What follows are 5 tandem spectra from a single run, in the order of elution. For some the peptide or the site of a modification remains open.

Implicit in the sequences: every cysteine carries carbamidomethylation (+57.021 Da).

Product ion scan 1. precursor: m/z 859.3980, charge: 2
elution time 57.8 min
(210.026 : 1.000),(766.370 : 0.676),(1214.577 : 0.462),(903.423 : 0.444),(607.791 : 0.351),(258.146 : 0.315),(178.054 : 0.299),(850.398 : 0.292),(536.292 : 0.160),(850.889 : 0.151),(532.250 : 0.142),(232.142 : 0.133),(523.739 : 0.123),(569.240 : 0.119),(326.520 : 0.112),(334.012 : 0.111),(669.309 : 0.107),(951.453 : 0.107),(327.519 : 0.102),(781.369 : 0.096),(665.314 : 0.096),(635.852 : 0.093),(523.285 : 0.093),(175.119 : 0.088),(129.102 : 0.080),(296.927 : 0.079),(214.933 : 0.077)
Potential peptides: {"GVTMNPVDHPHGGGEGR isolated at M+1": 0.98}
Calculated mass: 1715.7798 Da | Intensity explained: 52% | Neutral mass: 1716.781 Da (M+1 peak)
Peak labels:
(210.026 : 1.000) none,(766.370 : 0.676) y8,(1214.577 : 0.462) y12,(903.423 : 0.444) y9,(607.791 : 0.351) y12++,(258.146 : 0.315) b3,(178.054 : 0.299) none,(850.398 : 0.292) parent-NH3++,(536.292 : 0.160) none,(850.889 : 0.151) none,(532.250 : 0.142) y6,(232.142 : 0.133) y2,(523.739 : 0.123) none,(569.240 : 0.119) none,(326.520 : 0.112) none,(334.012 : 0.111) none,(669.309 : 0.107) y7,(951.453 : 0.107) none,(327.519 : 0.102) none,(781.369 : 0.096) none,(665.314 : 0.096) none,(635.852 : 0.093) none,(523.285 : 0.093) none,(175.119 : 0.088) y1,(129.102 : 0.080) a2,(296.927 : 0.079) none,(214.933 : 0.077) none

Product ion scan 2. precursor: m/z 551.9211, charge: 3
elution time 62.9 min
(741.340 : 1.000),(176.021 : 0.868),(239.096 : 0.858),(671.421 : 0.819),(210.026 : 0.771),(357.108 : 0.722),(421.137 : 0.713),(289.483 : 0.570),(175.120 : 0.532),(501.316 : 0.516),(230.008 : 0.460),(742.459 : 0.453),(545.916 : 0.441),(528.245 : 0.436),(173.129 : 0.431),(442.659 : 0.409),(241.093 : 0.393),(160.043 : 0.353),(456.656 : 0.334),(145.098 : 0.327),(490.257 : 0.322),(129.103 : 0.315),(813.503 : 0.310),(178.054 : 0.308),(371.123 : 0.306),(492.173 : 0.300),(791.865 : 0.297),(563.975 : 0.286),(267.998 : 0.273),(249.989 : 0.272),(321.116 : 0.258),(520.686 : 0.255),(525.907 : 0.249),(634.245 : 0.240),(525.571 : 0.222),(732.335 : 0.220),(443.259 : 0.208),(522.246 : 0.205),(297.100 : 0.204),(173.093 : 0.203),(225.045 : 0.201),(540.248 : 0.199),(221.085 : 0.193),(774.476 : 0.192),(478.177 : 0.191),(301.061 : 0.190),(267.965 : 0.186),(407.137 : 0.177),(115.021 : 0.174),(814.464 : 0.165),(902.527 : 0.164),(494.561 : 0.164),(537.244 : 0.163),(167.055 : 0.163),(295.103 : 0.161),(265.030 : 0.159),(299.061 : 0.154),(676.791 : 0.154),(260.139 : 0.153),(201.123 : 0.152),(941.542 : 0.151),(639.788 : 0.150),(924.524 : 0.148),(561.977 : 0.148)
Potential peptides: {"ATGENSDQAAGINIVR and a calcium ion in place of two protons (+37.947 Da), position not fixed by the fragments": 0.90}
Neutral mass: 1652.741 Da
Peak labels:
(741.340 : 1.000) y14++,(176.021 : 0.868) none,(239.096 : 0.858) none,(671.421 : 0.819) y6,(210.026 : 0.771) none,(357.108 : 0.722) none,(421.137 : 0.713) none,(289.483 : 0.570) none,(175.120 : 0.532) y1,(501.316 : 0.516) y4,(230.008 : 0.460) none,(742.459 : 0.453) y7,(545.916 : 0.441) parent-H2O+++,(528.245 : 0.436) y15+++,(173.129 : 0.431) none,(442.659 : 0.409) none,(241.093 : 0.393) none,(160.043 : 0.353) none,(456.656 : 0.334) none,(145.098 : 0.327) a2,(490.257 : 0.322) none,(129.103 : 0.315) none,(813.503 : 0.310) y8,(178.054 : 0.308) none,(371.123 : 0.306) none,(492.173 : 0.300) none,(791.865 : 0.297) y15++,(563.975 : 0.286) none,(267.998 : 0.273) none,(249.989 : 0.272) none,(321.116 : 0.258) none,(520.686 : 0.255) none,(525.907 : 0.249) none,(634.245 : 0.240) none,(525.571 : 0.222) none,(732.335 : 0.220) y14-H2O++,(443.259 : 0.208) none,(522.246 : 0.205) none,(297.100 : 0.204) none,(173.093 : 0.203) b2,(225.045 : 0.201) none,(540.248 : 0.199) none,(221.085 : 0.193) none,(774.476 : 0.192) none,(478.177 : 0.191) none,(301.061 : 0.190) none,(267.965 : 0.186) none,(407.137 : 0.177) none,(115.021 : 0.174) none,(814.464 : 0.165) none,(902.527 : 0.164) none,(494.561 : 0.164) y14+++,(537.244 : 0.163) none,(167.055 : 0.163) none,(295.103 : 0.161) none,(265.030 : 0.159) none,(299.061 : 0.154) none,(676.791 : 0.154) none,(260.139 : 0.153) none,(201.123 : 0.152) none,(941.542 : 0.151) none,(639.788 : 0.150) y12-NH3++,(924.524 : 0.148) y9-NH3,(561.977 : 0.148) none

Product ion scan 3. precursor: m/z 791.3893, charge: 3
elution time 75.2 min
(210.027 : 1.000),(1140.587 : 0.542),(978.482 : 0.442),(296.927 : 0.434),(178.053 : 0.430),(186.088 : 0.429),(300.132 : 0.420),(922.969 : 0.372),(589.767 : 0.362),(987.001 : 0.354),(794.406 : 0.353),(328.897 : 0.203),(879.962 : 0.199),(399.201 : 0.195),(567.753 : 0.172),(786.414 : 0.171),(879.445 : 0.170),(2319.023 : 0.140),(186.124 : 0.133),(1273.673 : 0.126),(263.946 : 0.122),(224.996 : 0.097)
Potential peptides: {"NANVQSGEAGGITQHIGAYQVEK isolated at M+1": 0.85, "anything else": 0.15}
Calculated mass: 2370.1564 Da | Intensity explained: 44% | Neutral mass: 2371.146 Da (M+1 peak)
Peak labels:
(210.027 : 1.000) none,(1140.587 : 0.542) none,(978.482 : 0.442) y19-NH3++,(296.927 : 0.434) none,(178.053 : 0.430) none,(186.088 : 0.429) b2,(300.132 : 0.420) b3,(922.969 : 0.372) y18++,(589.767 : 0.362) none,(987.001 : 0.354) y19++,(794.406 : 0.353) y7,(328.897 : 0.203) none,(879.962 : 0.199) none,(399.201 : 0.195) b4,(567.753 : 0.172) none,(786.414 : 0.171) y15++,(879.445 : 0.170) y17++,(2319.023 : 0.140) none,(186.124 : 0.133) none,(1273.673 : 0.126) y11,(263.946 : 0.122) none,(224.996 : 0.097) none

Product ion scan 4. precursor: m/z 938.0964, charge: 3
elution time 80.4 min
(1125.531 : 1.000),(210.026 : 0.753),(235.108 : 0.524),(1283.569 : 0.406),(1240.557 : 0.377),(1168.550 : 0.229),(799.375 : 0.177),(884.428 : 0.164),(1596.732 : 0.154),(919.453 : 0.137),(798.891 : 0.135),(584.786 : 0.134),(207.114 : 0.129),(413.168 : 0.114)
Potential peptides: {"YAVDNPDEAAGIVVDN[Deamidated]GGQDENHQKR": 0.60, "anything else": 0.40}
Neutral mass: 2811.267 Da
Peak labels:
(1125.531 : 1.000) y21++,(210.026 : 0.753) none,(235.108 : 0.524) b2,(1283.569 : 0.406) y11,(1240.557 : 0.377) none,(1168.550 : 0.229) y10,(799.375 : 0.177) none,(884.428 : 0.164) none,(1596.732 : 0.154) y14,(919.453 : 0.137) y17++,(798.891 : 0.135) none,(584.786 : 0.134) y10++,(207.114 : 0.129) a2,(413.168 : 0.114) internal-PDEA

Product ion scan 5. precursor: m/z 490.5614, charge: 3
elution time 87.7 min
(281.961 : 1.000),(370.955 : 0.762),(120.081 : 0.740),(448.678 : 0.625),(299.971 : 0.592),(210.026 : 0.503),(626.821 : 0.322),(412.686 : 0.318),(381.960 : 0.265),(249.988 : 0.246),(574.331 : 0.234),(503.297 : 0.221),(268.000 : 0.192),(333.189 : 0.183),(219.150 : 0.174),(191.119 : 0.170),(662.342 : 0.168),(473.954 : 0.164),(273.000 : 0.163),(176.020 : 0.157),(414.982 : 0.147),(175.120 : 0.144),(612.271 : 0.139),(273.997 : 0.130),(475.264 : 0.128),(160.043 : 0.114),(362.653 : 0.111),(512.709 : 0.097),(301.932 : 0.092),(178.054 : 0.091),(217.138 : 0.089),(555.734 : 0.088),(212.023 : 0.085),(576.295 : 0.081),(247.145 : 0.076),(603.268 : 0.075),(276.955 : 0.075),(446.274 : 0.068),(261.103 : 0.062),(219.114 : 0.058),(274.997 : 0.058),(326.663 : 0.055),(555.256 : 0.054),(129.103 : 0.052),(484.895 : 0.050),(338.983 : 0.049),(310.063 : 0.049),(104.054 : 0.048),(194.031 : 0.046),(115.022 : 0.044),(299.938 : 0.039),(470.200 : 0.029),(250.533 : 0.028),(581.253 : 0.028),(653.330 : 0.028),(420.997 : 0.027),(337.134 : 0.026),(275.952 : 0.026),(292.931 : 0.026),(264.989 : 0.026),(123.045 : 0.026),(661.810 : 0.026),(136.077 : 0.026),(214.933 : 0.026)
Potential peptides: {"FVIGGPDGDAGLTGR with a calcium ion in place of two protons (+37.947 Da); the site is not settled": 0.90}
Neutral mass: 1468.662 Da
Peak labels:
(281.961 : 1.000) none,(370.955 : 0.762) none,(120.081 : 0.740) imm F,(448.678 : 0.625) none,(299.971 : 0.592) none,(210.026 : 0.503) none,(626.821 : 0.322) none,(412.686 : 0.318) none,(381.960 : 0.265) none,(249.988 : 0.246) none,(574.331 : 0.234) y6,(503.297 : 0.221) y5,(268.000 : 0.192) none,(333.189 : 0.183) y3,(219.150 : 0.174) a2,(191.119 : 0.170) none,(662.342 : 0.168) none,(473.954 : 0.164) none,(273.000 : 0.163) none,(176.020 : 0.157) none,(414.982 : 0.147) none,(175.120 : 0.144) y1,(612.271 : 0.139) y13++,(273.997 : 0.130) none,(475.264 : 0.128) none,(160.043 : 0.114) none,(362.653 : 0.111) none,(512.709 : 0.097) none,(301.932 : 0.092) none,(178.054 : 0.091) none,(217.138 : 0.089) none,(555.734 : 0.088) y12++,(212.023 : 0.085) none,(576.295 : 0.081) none,(247.145 : 0.076) b2,(603.268 : 0.075) y13-H2O++,(276.955 : 0.075) none,(446.274 : 0.068) y4,(261.103 : 0.062) none,(219.114 : 0.058) none,(274.997 : 0.058) none,(326.663 : 0.055) none,(555.256 : 0.054) none,(129.103 : 0.052) none,(484.895 : 0.050) none,(338.983 : 0.049) none,(310.063 : 0.049) none,(104.054 : 0.048) none,(194.031 : 0.046) none,(115.022 : 0.044) none,(299.938 : 0.039) none,(470.200 : 0.029) none,(250.533 : 0.028) none,(581.253 : 0.028) none,(653.330 : 0.028) none,(420.997 : 0.027) none,(337.134 : 0.026) none,(275.952 : 0.026) none,(292.931 : 0.026) none,(264.989 : 0.026) none,(123.045 : 0.026) none,(661.810 : 0.026) y14++,(136.077 : 0.026) none,(214.933 : 0.026) none

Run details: Proteins were subjected to digestion with trypsin. Which instrument? Q Exactive.